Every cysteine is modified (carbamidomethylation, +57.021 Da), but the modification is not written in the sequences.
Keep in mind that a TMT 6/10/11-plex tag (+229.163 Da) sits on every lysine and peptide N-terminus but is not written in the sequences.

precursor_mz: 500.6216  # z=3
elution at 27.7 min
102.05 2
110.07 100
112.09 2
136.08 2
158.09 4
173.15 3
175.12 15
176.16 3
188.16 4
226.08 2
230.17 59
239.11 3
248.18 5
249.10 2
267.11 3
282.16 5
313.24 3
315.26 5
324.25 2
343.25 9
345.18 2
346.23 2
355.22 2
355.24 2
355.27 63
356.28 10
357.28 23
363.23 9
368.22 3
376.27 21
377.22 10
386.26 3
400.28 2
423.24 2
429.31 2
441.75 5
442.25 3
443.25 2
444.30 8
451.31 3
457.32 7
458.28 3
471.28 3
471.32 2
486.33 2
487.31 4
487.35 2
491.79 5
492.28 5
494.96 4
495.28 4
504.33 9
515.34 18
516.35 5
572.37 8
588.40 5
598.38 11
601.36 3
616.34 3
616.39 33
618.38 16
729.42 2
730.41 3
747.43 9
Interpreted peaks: [(376.27, "y1 +K"), (504.33, "y2 +Q"), (343.25, "b1 +I"), (444.30, "b2 +T"), (515.34, "b3 +A"), (377.22, "b5++ +TH"), (441.75, "b6++ +E"), (368.22, "b5-H2O++"), (315.26, "a1"), (487.35, "a3"), (239.11, "internal TH"), (249.10, "internal HE-H2O"), (267.11, "internal HE"), (102.05, "imm. E"), (110.07, "imm. H"), (230.17, "intact tag")]
Best hit: ITATHENQK
Certainty: almost certain
Other contenders: -
Mods: only the fixed ones; Calculated monoisotopic mass: 1498.8509 Da; Precursor mass error: -5.3 ppm; Matched intensity: 45%; Bonds covered: 7 of 8; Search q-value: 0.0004; Protein match: Zinc finger protein 292 (Zfp292, Q9Z2U2); Location: 613-621; Species: Mus musculus; Observed mass: 1498.843 Da

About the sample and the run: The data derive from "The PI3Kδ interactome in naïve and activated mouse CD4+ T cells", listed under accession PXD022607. The analysed material came from Mus musculus. Experimental condition: material: CD4+ T cell blasts; extract: streptavidin affinity purification; mixed: p110δ-AviTag vs control pull-down, unstimulated vs TCR-stimulated. Proteolysis was carried out with trypsin. Spectra from Q Exactive Plus, fragmentation method HCD.